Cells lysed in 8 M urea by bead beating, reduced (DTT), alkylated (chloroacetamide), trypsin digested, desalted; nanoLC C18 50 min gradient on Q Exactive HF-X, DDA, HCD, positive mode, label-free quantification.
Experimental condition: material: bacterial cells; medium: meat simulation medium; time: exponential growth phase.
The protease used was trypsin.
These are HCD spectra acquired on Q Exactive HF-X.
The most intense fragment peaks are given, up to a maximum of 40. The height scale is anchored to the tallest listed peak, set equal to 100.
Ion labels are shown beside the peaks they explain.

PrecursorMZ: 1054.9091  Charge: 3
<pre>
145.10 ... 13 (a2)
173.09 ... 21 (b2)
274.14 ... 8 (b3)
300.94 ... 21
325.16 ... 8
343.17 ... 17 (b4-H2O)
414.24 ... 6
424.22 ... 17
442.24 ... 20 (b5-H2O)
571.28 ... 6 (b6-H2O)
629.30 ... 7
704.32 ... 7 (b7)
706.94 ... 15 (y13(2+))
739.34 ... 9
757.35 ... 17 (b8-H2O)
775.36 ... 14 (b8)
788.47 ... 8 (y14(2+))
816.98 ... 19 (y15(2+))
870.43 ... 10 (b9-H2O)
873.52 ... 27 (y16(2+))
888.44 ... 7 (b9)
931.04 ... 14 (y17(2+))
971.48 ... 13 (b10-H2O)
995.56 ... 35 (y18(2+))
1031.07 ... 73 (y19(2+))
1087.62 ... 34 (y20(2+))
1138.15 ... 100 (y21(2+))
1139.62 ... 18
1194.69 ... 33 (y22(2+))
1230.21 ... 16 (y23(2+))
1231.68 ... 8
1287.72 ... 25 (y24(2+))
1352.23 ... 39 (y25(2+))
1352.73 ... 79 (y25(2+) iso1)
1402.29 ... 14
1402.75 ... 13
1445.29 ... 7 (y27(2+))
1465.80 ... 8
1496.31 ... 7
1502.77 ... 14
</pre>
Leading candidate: TATSVEDAITIAEDIGYPVLVRPSYVLGGR
Reliability: 0.99
Calculated mass: 3161.6608 Da; Precursor error: +14.1 ppm; Matched intensity: 82%; Cleavages seen: 15 of 29; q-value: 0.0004; Neutral mass: 3161.705 Da; Order taken from the database: T1-A2, S4-V5, P18-R30